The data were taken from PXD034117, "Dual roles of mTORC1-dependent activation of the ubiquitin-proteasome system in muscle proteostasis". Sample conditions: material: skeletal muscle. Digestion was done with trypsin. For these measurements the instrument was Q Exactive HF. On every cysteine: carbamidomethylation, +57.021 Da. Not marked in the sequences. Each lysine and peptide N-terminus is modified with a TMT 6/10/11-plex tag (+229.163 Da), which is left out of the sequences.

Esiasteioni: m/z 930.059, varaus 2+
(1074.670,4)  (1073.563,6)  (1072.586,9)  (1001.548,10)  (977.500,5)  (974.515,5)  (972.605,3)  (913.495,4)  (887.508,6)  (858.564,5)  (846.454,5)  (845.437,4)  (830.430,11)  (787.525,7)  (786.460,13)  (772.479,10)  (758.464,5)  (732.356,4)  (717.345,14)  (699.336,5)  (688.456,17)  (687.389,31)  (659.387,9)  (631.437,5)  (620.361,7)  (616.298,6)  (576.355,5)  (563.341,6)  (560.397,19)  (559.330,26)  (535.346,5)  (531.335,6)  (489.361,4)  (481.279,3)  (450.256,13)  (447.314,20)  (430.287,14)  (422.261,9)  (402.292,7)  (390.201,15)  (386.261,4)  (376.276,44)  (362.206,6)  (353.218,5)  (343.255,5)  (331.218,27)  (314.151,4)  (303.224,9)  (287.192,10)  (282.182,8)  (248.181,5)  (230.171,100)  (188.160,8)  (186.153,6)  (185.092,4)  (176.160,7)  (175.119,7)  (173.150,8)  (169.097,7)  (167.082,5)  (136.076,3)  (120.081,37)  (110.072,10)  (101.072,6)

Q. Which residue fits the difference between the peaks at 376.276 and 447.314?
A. The interval measures 71.038 and matches alanine (A), residue mass 71.037.

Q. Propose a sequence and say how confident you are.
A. {"TVEQVTNAVGALAK": 0.99}

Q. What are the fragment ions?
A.
mz,ion
376.276,y1
447.314,y2
560.397,y3
631.437,y4
688.456,y5
787.525,y6
858.564,y7
972.605,y8
331.218,b1
430.287,b2
559.330,b3
687.389,b4
786.460,b5
887.508,b6
1001.548,b7
1072.586,b8
303.224,a1
402.292,a2
531.335,a3
758.464,a5
101.072,imm Q
230.171,cleaved tag

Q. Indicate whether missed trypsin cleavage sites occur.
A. Count: 0.